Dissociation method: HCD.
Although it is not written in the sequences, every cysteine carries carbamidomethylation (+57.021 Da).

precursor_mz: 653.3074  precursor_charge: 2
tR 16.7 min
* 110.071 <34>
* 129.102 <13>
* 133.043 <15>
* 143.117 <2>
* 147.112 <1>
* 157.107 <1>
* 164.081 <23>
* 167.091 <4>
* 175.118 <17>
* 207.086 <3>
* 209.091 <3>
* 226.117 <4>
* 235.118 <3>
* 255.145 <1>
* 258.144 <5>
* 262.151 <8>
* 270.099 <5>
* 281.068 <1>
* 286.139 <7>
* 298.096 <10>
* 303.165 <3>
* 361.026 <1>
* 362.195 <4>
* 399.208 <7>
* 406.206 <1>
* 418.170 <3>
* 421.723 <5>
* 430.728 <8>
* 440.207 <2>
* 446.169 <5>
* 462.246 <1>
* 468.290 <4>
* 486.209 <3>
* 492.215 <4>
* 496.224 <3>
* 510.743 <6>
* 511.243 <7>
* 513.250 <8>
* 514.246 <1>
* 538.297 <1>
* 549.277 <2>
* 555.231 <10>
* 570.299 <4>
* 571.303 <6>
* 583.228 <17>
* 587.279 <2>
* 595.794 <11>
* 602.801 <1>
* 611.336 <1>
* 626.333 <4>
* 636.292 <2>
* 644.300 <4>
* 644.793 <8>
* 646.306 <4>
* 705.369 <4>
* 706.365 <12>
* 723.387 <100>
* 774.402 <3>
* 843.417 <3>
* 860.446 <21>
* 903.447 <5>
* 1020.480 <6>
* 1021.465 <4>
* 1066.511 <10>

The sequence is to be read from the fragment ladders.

The precursor m/z of 653.3074 at charge 2+ translates to a neutral mass of 1304.600 Da.

y series from the C-terminal end, starting value H2O + H+ (19.018):
y1 175.118: +156.100 = R
y2 262.151: +87.033 = S
y3 399.208: +137.057 = H
y4 513.250: +114.042 = N
y5 626.333: +113.083 = L/I
y6 723.387: +97.054 = P
y7 860.446: +137.059 = H
y8 1020.480: +160.034 = C(+57.02)
MH+ minus the last y ion: 285.13 = a gap, perhaps E + R

The b-ion series, read from the N-terminus, with a start of 1.007 (one proton):
b(n) 286.139: +285.132 = a gap, perhaps E + R, or V + W
b(n) 446.169: +160.030 = C(+57.02)
b(n) 583.228: +137.059 = H

The steps fix (285.132 Da)CHPLNHSR, where a mass stands for residues that they leave open. Read L as L or I.

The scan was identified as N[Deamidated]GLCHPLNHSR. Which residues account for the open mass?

285.132 Da is N[Deamidated]GL, whose residues add up to 285.132.
The peptide's calculated mass is 1304.604 Da.

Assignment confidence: 99%
Interpreted peaks:
ion	m/z
immonium H	110.071
immonium C(cam)	133.043
y1-H2O	157.107
y1	175.118
internal HP	235.118
a3	258.144
y2	262.151
internal CH-CO	270.099
b3	286.139
internal CH	298.096
y6²⁺	362.195
y3	399.208
y7-H2O²⁺	421.723
y7²⁺	430.728
b4	446.169
internal HPLN	462.246
y4-NH3	496.224
y8²⁺	510.743
y8²⁺ M+1	511.243
y4	513.250
internal PLNHS	549.277
a5	555.231
b5	583.228
y10-NH3²⁺	587.279
y10²⁺	595.794
y5	626.333
precursor-H2O²⁺	644.300
precursor-NH3²⁺	644.793
y6-NH3	706.365
y6	723.387
y7-NH3	843.417
y7	860.446
y8	1020.480